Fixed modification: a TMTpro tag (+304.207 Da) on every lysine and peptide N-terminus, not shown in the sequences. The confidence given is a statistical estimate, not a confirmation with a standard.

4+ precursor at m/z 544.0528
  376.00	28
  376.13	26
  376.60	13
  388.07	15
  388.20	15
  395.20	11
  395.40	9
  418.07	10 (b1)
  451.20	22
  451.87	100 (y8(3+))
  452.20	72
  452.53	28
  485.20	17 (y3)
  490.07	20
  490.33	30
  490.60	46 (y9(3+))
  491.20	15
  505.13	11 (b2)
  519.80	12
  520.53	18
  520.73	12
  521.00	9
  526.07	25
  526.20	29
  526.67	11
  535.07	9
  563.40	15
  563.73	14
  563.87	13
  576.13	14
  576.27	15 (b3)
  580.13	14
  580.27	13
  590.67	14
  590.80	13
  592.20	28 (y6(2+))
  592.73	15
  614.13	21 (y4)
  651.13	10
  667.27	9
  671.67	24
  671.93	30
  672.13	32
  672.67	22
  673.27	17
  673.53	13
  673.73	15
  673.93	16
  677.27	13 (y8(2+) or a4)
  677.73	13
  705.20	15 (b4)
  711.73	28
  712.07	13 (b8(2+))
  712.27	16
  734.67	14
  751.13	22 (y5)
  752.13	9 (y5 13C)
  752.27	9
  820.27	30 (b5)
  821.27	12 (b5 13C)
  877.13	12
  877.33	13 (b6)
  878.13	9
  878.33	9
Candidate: ISAEDGLKHEYFR
ID confidence: 0.99
Also possible: none found
Modified residues: only the fixed ones | Cleavages seen: 10 of 12 | Measured neutral mass: 2172.182 Da | Order taken from the database: Y11-R13

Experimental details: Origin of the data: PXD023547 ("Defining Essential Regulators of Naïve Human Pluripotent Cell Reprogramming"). The sample was obtained from Homo sapiens. Conditions of this sample: material: pluripotent stem cell chromatin; extract: anti-PCGF3+5 chromatin immunoprecipitation (RIME). Protease: trypsin. Instrument: Orbitrap Fusion Lumos; fragmentation: CID. Fragment tolerance: 0.5 m/z.